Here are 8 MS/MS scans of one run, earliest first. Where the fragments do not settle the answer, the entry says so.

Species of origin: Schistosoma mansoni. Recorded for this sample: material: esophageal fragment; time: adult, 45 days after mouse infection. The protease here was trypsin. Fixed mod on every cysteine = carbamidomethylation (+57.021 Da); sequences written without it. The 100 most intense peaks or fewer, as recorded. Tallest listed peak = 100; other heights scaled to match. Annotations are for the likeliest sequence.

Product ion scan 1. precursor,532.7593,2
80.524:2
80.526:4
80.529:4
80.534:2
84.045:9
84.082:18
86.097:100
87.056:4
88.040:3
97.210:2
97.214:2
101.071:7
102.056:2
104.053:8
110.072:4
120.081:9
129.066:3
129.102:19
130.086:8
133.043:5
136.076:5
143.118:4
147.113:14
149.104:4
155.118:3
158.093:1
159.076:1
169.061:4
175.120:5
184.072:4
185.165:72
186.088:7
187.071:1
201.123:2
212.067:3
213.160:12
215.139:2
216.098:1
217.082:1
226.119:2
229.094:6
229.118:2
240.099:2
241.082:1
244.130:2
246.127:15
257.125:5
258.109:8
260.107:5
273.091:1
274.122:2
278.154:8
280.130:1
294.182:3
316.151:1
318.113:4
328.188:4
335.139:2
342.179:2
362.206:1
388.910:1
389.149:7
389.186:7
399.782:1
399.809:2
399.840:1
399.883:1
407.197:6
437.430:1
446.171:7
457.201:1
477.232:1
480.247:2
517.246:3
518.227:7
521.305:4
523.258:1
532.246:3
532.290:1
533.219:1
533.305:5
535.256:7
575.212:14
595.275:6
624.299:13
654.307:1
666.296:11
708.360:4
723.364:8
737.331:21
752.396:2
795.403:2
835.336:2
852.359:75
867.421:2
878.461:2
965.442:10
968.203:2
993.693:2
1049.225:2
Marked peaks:
- 84.05: E-H2O immonium
- 84.08: K-NH3 immonium
- 86.10: L/I immonium
- 88.04: D immonium
- 101.07: Q immonium
- 102.06: E immonium
- 104.05: M immonium
- 129.10: y1-H2O
- 130.09: y1-NH3
- 147.11: y1
- 159.08: internal-DA-CO
- 185.17: a2
- 187.07: internal-DA
- 201.12: internal-ID-CO
- 213.16: b2
- 229.12: internal-ID
- 240.10: internal-QE-H2O
- 258.11: internal-QE
- 260.11: internal-MQ
- 278.15: y2
- 318.11: internal-DAM
- 328.19: b3
- 389.15: internal-MQE
- 389.19: y3-H2O
- 407.20: y3
- 446.17: internal-DAMQ
- 517.25: y4-H2O
- 518.23: y4-NH3
- 535.26: y4
- 666.30: y5
- 737.33: y6
- 835.34: y7-NH3
- 852.36: y7
- 965.44: y8
Best match: VIDAMQEMK, probability 0.99
Modified residues: none
Formula: C44H77N11O15S2
Error: -0.1 ppm
Bonds covered: 8 of 8
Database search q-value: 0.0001
Precursor neutral mass: 1063.504 Da

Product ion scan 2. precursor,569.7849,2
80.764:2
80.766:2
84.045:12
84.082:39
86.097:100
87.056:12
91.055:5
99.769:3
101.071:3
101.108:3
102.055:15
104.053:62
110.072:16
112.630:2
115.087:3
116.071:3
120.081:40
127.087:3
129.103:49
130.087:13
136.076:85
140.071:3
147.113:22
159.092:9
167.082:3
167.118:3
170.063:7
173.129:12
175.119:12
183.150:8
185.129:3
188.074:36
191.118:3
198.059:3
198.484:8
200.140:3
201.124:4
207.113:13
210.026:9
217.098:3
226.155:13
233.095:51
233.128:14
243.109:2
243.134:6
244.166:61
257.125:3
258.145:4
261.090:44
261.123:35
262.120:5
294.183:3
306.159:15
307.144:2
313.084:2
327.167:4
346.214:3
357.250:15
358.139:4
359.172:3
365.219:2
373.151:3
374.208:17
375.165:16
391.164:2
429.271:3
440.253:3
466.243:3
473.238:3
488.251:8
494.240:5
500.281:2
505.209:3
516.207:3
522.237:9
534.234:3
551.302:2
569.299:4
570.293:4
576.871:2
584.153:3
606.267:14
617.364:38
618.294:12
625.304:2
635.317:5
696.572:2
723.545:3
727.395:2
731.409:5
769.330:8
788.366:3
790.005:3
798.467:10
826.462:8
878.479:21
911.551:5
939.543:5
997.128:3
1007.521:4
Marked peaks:
- 84.05: E-H2O immonium
- 84.08: K-NH3 immonium
- 86.10: L/I immonium
- 87.06: N immonium
- 101.11: K immonium
- 102.06: E immonium
- 104.05: M immonium
- 120.08: F immonium
- 129.10: y1-H2O
- 130.09: y1-NH3
- 136.08: Y immonium
- 147.11: y1
- 226.16: y2-H2O
- 233.10: a2
- 233.13: internal-PY-CO
- 244.17: y2
- 261.09: b2
- 261.12: internal-PY
- 262.12: internal-FN
- 357.25: y3
- 359.17: internal-FNP
- 373.15: internal-EFN-H2O
- 374.21: internal-PYL
- 375.17: internal-NPY
- 391.16: internal-EFN
- 488.25: internal-NPYL
- 522.24: internal-FNPY
- 617.36: y5
- 731.41: y6
- 878.48: y7
- 1007.52: y8
Best match: MEFNPYLPK, probability 0.99
Modified residues: none
Formula: C54H79N11O14S
Error: +2.1 ppm
Bonds covered: 7 of 8
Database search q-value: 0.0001
Precursor neutral mass: 1137.555 Da

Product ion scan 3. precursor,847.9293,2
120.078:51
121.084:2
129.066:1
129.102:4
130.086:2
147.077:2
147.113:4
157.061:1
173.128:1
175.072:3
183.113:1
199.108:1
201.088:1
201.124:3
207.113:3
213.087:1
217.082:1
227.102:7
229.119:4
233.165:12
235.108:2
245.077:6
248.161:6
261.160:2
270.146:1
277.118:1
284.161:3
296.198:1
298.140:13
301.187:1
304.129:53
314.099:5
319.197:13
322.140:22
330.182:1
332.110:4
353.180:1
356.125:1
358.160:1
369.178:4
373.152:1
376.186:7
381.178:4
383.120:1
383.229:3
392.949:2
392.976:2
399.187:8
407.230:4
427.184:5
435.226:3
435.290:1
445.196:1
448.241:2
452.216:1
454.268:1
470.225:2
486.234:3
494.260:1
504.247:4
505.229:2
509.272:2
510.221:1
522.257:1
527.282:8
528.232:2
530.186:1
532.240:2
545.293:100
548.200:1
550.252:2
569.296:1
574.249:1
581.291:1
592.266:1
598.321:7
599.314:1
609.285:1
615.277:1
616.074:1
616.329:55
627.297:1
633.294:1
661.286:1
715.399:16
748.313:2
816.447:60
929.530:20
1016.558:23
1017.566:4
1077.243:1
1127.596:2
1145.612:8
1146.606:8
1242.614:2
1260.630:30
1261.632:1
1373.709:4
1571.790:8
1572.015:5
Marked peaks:
- 129.10: y1-H2O
- 130.09: y1-NH3
- 147.08: a2
- 147.11: y1
- 157.06: b2-H2O
- 173.13: internal-SI-CO
- 175.07: b2
- 183.11: internal-SI-H2O
- 199.11: internal-PE-CO
- 201.09: internal-EA
- 201.12: internal-SI
- 207.11: internal-SF-CO
- 217.08: internal-ES
- 227.10: internal-PE
- 229.12: internal-ID
- 233.17: internal-FI-CO
- 235.11: internal-SF
- 245.08: internal-DE
- 248.16: y2
- 261.16: internal-FI
- 298.14: internal-APE
- 301.19: y3-H2O
- 304.13: b3-H2O
- 314.10: internal-DES-H2O
- 319.20: y3
- 322.14: b3
- 332.11: internal-DES
- 358.16: internal-IDE
- 369.18: internal-APEA
- 376.19: internal-FID
- 399.19: internal-PEAT
- 407.23: a4
- 435.23: b4
- 445.20: internal-IDES
- 448.24: y4
- 505.23: internal-FIDE
- 522.26: a5
- 527.28: y5-H2O
- 532.24: b5-H2O
- 545.29: y5
- 550.25: b5
- 598.32: y6-H2O
- 616.33: y6
- 661.29: b6-H2O
- 715.40: y7
- 748.31: b7-H2O
- 816.45: y8
- 929.53: y9
- 1016.56: y10
- 1017.57: y10 M+1
- 1127.60: y11-H2O
- 1145.61: y11
- 1146.61: y11 M+1
- 1242.61: y12-H2O
- 1260.63: y12
- 1261.63: y12 M+1
- 1373.71: y13
Best match: SSFIDESITVAPEATK, probability 0.99
Modified residues: none
Formula: C74H119N17O28
Error: +1.8 ppm
Bonds covered: 14 of 15
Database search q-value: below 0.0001
Precursor neutral mass: 1693.844 Da

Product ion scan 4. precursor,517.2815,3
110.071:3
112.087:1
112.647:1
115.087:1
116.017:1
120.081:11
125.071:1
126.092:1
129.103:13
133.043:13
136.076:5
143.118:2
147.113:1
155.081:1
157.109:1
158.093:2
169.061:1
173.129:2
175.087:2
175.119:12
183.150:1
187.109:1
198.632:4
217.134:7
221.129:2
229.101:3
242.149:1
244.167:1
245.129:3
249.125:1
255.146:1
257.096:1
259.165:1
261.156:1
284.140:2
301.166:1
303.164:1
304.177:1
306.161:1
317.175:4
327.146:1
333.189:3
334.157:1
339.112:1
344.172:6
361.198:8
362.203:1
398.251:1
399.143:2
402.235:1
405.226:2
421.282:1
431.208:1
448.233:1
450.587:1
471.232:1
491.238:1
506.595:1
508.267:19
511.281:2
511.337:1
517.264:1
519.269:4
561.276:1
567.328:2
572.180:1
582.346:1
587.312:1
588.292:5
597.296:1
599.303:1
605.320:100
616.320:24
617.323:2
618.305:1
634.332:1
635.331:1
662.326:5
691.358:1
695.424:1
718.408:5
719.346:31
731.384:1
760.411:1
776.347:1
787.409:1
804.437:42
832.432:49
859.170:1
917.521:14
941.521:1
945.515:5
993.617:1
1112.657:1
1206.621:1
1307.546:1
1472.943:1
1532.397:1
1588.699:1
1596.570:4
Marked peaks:
- 112.09: R-NH3 immonium
- 120.08: F immonium
- 157.11: y1-H2O
- 158.09: y1-NH3
- 175.12: y1
- 217.13: internal-PF-CO
- 221.13: a2
- 245.13: internal-PF
- 249.13: b2
- 303.16: y4²⁺
- 304.18: internal-FR
- 306.16: internal-FW-CO
- 334.16: internal-FW
- 344.17: y2-NH3
- 361.20: y2
- 362.20: y2 M+1
- 405.23: b3
- 431.21: internal-PFW
- 471.23: internal-RQEG
- 491.24: y3-NH3
- 508.27: y3
- 511.28: parent-H2O³⁺
- 561.28: internal-FRQE
- 587.31: y4-H2O
- 588.29: y4-NH3
- 605.32: y4
- 634.33: a5
- 662.33: b5
- 718.41: y5
- 719.35: b6
- 804.44: a7
- 832.43: b7
- 917.52: a8
- 945.52: b8
Best match: TFRQEGLLPFWR, probability 0.50; TFRQEGILPFWR, probability 0.50
Precursor neutral mass: 1548.823 Da

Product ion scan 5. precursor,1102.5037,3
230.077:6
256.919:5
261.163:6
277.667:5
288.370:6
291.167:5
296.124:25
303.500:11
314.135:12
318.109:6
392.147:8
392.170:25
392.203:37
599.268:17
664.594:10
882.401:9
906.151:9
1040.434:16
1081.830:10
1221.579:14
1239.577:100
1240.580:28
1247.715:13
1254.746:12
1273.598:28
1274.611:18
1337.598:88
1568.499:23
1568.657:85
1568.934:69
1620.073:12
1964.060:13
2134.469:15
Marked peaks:
- 291.17: y3
- 296.12: internal-PDT-H2O
- 314.14: internal-PDT
- 599.27: internal-PDTIGD
- 1040.43: y9
- 1221.58: b10-H2O
- 1239.58: b10
- 1240.58: b10 M+1
- 1273.60: y12-CH4SO
- 1274.61: y12-CH4SO M+1
- 1337.60: y12
Best match: KSELFQDDLYPDTIGDMPSLTADEWM[Oxidation]SGK, probability 0.60
Precursor neutral mass: 3304.489 Da

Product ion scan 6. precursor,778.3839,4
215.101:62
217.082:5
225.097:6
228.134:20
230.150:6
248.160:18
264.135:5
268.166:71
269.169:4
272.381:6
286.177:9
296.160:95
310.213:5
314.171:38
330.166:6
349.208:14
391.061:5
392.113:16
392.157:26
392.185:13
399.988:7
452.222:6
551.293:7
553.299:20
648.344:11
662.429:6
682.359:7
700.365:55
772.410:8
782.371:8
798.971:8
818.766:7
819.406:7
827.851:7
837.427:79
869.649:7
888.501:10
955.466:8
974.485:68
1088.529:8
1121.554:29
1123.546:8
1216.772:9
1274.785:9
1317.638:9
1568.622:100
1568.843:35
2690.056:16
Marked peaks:
- 215.10: b2
- 217.08: internal-SE
- 225.10: internal-SH
- 228.13: internal-VQ
- 230.15: y2-H2O
- 248.16: y2
- 286.18: a3
- 296.16: b3-H2O
- 310.21: internal-PIV
- 314.17: b3
- 330.17: internal-LSE
- 349.21: y3
- 553.30: y5
- 648.34: internal-PIVNSH
- 682.36: y6-H2O
- 700.37: y6
- 837.43: y7
- 974.49: y8
- 1121.55: y9
- 1317.64: y11-H2O
Best match: [Acetyl]-ATVQPIVNSHLSELDEDVFHHFGFTTK, probability 0.90
Modified residues: acetylation on the N-terminus
Formula: C141H208N36O44
Error: -2.6 ppm
Bonds covered: 9 of 26
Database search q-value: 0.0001
Precursor neutral mass: 3109.506 Da

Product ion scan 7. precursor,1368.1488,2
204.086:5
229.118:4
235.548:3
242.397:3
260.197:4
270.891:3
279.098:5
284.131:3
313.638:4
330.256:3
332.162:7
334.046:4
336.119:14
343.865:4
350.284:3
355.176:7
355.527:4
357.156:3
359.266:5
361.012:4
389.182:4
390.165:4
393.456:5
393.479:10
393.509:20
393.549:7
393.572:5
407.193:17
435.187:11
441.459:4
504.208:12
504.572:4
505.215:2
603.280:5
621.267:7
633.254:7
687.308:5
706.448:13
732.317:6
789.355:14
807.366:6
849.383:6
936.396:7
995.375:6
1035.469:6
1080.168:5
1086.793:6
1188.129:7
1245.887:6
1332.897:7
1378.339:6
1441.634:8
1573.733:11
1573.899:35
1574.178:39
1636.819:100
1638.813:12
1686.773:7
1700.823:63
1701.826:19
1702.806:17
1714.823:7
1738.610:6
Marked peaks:
- 260.20: y2
- 279.10: b2
- 332.16: internal-PYA
- 336.12: b3
- 359.27: y3
- 407.19: a4
- 435.19: b4
- 621.27: b5
- 706.45: y6
- 789.36: b7-H2O
- 807.37: b7
- 1035.47: b9
- 1636.82: y15-CH4SO
- 1700.82: y15
- 1701.83: y15 M+1
Best match: YDGVWSVEVPYASAM[Oxidation]ENDYALVLK, probability 0.90
Modified residues: oxidation on M15
Formula: C125H183N27O40S
Error: -0.2 ppm
Bonds covered: 9 of 23
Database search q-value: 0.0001
Precursor neutral mass: 2734.283 Da

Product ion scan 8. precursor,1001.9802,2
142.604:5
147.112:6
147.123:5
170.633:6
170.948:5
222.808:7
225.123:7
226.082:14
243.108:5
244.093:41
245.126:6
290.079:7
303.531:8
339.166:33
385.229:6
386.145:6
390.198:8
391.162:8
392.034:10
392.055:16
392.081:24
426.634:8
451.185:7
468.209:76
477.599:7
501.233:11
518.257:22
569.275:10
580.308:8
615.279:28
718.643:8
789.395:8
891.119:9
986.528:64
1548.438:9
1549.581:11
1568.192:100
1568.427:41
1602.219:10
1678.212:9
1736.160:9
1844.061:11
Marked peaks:
- 147.11: y1
- 225.12: b2
- 243.11: internal-GAN
- 339.17: b3
- 390.20: y3
- 391.16: internal-NEF
- 451.19: b4-NH3
- 468.21: b4
- 501.23: y4-NH3
- 518.26: y4
- 615.28: b5
- 986.53: y9
Best match: [Gln->pyro-Glu]-QLNEFCEIGANLIQQDK, probability 0.99
Modified residues: cyclisation to pyroglutamate on the N-terminus
Formula: C86H135N23O30S
Error: -0.4 ppm
Bonds covered: 8 of 16
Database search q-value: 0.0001
Precursor neutral mass: 2001.946 Da